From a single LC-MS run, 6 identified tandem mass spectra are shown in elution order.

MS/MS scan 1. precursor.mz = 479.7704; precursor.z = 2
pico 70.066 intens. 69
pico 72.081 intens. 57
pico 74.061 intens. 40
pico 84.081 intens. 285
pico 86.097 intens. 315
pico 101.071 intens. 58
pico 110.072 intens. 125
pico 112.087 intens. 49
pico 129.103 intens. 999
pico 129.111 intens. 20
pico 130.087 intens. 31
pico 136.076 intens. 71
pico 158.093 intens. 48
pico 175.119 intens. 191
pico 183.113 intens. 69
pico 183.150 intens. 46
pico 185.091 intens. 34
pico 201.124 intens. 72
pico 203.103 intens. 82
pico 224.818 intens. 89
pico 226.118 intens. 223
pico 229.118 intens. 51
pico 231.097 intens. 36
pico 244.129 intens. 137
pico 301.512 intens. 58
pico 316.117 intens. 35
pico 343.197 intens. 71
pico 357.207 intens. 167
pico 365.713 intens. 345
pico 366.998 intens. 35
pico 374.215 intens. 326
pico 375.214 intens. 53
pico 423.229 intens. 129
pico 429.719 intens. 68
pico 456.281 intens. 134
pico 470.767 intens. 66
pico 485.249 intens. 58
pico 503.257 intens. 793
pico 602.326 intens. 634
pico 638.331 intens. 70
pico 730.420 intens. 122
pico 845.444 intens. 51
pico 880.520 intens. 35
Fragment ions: 175.119 y1 +R | 374.215 y4 +GAA | 503.257 y5 +E | 602.326 y6 +V | 730.420 y7 +K | 365.713 y7++ | 845.444 y8 +D | 423.229 y8++ | 229.118 b2 +LD | 456.281 b4 +KV | 158.093 y1-NH3 | 485.249 y5-H2O | 201.124 a2 | 470.767 p-H2O++ | 244.129 internal DK | 343.197 internal DKV | 72.081 imm. V | 84.081 imm. K-NH3 | 86.097 imm. L/I | 112.087 imm. R-NH3
Putative peptide: LDKVEGAAR
Certainty: 0.99
Share of listed intensity explained: 61%; Bonds covered: 6 of 8; Organism: Streptomyces peucetius; Measured neutral mass: 957.526 Da

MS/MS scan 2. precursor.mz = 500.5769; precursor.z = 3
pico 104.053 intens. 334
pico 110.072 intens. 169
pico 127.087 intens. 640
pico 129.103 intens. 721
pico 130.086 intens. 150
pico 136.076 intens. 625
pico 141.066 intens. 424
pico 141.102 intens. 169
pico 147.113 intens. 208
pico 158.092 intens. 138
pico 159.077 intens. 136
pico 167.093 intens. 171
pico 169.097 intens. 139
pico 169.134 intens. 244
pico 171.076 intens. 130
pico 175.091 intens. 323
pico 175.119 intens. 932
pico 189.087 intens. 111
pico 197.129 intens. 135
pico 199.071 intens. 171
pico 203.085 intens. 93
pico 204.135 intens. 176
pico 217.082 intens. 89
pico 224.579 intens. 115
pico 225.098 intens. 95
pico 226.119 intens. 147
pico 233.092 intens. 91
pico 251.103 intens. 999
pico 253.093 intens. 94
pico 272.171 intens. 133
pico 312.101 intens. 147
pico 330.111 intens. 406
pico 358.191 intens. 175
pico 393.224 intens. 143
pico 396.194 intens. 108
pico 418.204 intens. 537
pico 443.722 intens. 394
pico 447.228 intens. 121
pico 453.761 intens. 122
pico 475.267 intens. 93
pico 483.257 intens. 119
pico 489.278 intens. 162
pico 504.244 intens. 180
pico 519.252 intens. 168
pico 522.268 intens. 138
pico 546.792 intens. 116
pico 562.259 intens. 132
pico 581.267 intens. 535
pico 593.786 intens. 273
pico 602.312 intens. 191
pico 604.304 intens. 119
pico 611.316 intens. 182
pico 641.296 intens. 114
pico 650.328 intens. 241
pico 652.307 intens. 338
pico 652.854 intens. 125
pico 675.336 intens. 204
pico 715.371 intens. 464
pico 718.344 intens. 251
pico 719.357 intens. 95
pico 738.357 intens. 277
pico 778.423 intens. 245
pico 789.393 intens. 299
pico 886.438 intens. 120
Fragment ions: 175.119 y1 +R | 393.224 y3 +AF | 522.268 y4 +E | 650.328 y5 +Q | 778.423 y6 +K | 453.761 y7++ +K | 489.278 y8++ +A | 546.792 y9++ +D | 611.316 y10++ +E | 158.092 y1-NH3 | 602.312 y10-H2O++ | 251.103 a2 | 136.076 imm. Y
Putative peptide: DYEDAKKQEAFR
Certainty: 0.99
Share of listed intensity explained: 27%; Bonds covered: 9 of 11; Organism: Streptomyces peucetius; Measured neutral mass: 1498.709 Da

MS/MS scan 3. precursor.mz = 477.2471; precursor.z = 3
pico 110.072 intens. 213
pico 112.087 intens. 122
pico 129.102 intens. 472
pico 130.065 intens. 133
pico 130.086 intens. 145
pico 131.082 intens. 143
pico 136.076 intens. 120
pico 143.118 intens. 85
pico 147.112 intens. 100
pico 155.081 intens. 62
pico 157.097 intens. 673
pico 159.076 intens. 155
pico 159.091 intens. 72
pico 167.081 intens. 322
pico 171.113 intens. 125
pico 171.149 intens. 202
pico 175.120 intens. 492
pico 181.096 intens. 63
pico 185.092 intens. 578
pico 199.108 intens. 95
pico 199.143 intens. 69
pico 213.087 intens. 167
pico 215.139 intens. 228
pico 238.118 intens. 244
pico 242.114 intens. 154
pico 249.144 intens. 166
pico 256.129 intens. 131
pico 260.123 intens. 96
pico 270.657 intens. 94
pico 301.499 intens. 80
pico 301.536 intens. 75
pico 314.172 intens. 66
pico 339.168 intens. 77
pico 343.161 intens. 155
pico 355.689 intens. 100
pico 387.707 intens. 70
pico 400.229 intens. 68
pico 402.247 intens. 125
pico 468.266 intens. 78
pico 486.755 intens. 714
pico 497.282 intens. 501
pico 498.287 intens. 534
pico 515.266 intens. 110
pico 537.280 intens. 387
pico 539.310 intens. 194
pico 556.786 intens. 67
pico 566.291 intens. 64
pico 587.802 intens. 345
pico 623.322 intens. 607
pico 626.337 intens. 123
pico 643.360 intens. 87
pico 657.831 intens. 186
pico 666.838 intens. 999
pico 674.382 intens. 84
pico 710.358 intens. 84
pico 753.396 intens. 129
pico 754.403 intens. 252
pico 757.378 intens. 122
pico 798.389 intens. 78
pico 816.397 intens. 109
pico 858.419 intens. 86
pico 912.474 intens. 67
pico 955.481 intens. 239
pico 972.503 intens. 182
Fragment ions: 175.120 y1 +R | 643.360 y6 | 387.707 y7++ +M | 972.503 y9 +PT | 486.755 y9++ | 537.280 y10++ +T | 587.802 y11++ +T | 623.322 y12++ +A | 666.838 y13++ +S | 185.092 b2 +PS | 256.129 b3 +A | 468.266 y4-NH3 | 539.310 y5-NH3 | 626.337 y6-NH3 | 757.378 y7-NH3 | 858.419 y8-NH3 | 955.481 y9-NH3 | 657.831 y13-H2O++ | 167.081 b2-H2O | 238.118 b3-H2O | 339.168 b4-H2O | 157.097 a2 | 131.082 internal SA-CO | 155.081 internal GP | 159.076 internal SA | 171.113 internal TP-CO | 181.096 internal TP-H2O | 199.108 internal TP | 242.114 internal SAT-H2O | 260.123 internal SAT | 112.087 imm. R-NH3
Putative peptide: PSATTPTMSAGPRR
Certainty: 0.99
Share of listed intensity explained: 61%; Bonds covered: 8 of 13; Measured neutral mass: 1428.719 Da

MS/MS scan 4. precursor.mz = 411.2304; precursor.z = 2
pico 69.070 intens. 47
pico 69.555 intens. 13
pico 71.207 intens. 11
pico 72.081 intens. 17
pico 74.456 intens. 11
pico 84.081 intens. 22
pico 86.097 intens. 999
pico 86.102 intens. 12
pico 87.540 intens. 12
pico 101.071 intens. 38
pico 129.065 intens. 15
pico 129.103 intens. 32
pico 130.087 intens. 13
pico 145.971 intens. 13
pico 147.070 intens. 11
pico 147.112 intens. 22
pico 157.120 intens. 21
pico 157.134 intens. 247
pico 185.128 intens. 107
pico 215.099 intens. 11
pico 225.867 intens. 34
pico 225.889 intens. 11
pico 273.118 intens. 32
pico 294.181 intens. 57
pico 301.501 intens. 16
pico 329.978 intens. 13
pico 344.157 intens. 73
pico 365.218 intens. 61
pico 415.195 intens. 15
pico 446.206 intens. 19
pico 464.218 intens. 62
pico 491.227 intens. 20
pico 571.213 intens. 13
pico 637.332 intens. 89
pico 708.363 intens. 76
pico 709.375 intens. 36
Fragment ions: 147.112 y1 +K | 294.181 y2 +F | 365.218 y3 +A | 637.332 y6 +GSQ | 708.363 y7 +A | 185.128 b2 +IA | 129.103 y1-H2O | 130.087 y1-NH3 | 157.134 a2 | 129.065 internal AG | 273.118 internal GSQ | 344.157 internal AGSQ | 84.081 imm. K-NH3 | 86.097 imm. L/I | 101.071 imm. Q
Putative peptide: IAGSQAFK
Certainty: 0.99
Share of listed intensity explained: 82%; Bonds covered: 5 of 7; Organism: Streptomyces peucetius; Measured neutral mass: 820.446 Da

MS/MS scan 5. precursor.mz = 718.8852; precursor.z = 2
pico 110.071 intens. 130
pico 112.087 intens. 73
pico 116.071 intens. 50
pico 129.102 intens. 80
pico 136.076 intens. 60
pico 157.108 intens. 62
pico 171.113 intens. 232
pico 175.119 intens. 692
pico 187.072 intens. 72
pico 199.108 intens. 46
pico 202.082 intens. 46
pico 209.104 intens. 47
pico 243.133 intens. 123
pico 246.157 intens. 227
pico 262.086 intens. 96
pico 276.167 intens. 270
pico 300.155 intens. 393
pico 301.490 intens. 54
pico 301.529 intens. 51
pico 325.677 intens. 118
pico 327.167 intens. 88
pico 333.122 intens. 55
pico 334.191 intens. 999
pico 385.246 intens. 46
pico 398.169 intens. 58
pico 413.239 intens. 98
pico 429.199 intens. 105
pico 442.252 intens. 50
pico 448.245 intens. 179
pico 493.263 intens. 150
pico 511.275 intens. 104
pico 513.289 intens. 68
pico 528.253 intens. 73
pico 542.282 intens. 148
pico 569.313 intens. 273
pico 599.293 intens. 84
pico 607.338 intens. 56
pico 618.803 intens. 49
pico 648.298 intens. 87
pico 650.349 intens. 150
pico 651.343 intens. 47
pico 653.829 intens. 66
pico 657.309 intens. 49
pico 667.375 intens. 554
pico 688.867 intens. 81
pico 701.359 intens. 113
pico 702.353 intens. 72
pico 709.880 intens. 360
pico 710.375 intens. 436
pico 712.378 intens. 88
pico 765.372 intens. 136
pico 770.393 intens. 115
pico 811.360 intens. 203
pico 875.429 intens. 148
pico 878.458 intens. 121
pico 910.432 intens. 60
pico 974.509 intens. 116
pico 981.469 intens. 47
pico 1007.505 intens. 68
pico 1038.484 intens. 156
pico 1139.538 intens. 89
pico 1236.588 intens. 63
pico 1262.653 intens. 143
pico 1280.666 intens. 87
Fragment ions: 175.119 y1 +R | 667.375 y5 | 448.245 y7++ +ID | 569.313 y9++ +LE | 171.113 b2 +LG | 300.155 b3 +E | 413.239 b4 +L | 542.282 b5 +E | 770.393 b7 +ID | 1262.653 b11 | 157.108 y1-H2O | 442.252 y3-NH3 | 513.289 y4-NH3 | 650.349 y5-NH3 | 765.372 y6-NH3 | 878.458 y7-NH3 | 1007.505 y8-NH3 | 653.829 y11-NH3++ | 385.246 a4 | 709.880 p-H2O++ | 710.375 p-NH3++ | 187.072 internal GE | 209.104 internal HA | 243.133 internal EL | 429.199 internal GELE | 493.263 internal HAQR | 110.071 imm. H | 112.087 imm. R-NH3
Putative peptide: LGELEIDHAQRR
Certainty: 0.99
Share of listed intensity explained: 55%; Bonds covered: 6 of 11; Organism: Streptomyces peucetius; Measured neutral mass: 1435.756 Da
Likely also present: GGM[Oxidation]AEVYLAHDTR, 2+, precursor 718.34. Ions: 262.086 b3 | 276.167 y2 | 333.122 b4 | 528.253 y4 | 599.293 y5 | 712.378 y6 | 974.509 y8

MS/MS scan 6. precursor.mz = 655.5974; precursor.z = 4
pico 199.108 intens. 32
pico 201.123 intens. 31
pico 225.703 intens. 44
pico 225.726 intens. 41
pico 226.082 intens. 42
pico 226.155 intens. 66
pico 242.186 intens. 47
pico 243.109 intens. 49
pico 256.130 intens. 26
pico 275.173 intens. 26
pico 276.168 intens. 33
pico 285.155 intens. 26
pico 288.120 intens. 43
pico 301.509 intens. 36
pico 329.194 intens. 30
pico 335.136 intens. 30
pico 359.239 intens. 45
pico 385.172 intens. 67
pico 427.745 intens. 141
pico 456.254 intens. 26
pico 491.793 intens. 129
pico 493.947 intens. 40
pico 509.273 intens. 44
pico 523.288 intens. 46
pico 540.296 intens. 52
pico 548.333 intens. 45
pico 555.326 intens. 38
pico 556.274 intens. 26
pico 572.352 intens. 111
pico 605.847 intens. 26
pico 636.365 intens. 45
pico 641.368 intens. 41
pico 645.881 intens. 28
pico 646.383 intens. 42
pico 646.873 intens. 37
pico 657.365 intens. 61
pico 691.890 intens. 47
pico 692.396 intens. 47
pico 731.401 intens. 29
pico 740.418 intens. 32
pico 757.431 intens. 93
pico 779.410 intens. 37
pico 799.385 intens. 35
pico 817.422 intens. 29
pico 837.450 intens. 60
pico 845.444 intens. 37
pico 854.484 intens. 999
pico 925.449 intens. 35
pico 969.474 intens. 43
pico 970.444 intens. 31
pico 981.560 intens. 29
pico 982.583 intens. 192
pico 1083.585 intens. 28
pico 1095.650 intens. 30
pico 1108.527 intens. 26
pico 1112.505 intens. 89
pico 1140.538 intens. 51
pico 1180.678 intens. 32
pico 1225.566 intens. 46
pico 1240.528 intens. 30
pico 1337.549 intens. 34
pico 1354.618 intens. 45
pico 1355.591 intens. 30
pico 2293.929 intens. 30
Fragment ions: 359.239 y3 +ALR | 757.431 y7 | 854.484 y8 +P | 427.745 y8++ | 982.583 y9 +K | 491.793 y9++ | 548.333 y10++ +I | 605.847 y11++ +D | 641.368 y12++ +A | 691.890 y13++ +T | 740.418 y14++ +P | 493.947 y14+++ | 285.155 b3 +GLN | 969.474 b9 | 1140.538 b11 +NG | 837.450 y8-NH3 | 199.108 internal PT | 226.155 internal KP | 242.186 internal IK | 243.109 internal NQ | 256.130 internal GPT | 288.120 internal TAD | 385.172 internal PTAD | 692.396 y13++ isotope
Putative peptide: GLNQGDRVENGPTADIKPGNNLALR
Certainty: 0.90
Share of listed intensity explained: 61%; Bonds covered: 11 of 24; Measured neutral mass: 2618.360 Da

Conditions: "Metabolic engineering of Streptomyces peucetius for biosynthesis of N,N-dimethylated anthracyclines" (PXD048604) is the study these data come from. Origin (species): Streptomyces peucetius subsp. caesius. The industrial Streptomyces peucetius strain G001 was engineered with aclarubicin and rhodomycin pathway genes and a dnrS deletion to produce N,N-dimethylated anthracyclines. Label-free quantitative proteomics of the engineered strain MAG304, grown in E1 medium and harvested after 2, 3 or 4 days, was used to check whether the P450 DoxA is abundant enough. The peptides result from digestion with trypsin. The fragmentation method was HCD, and the measurements were made on Q Exactive HF.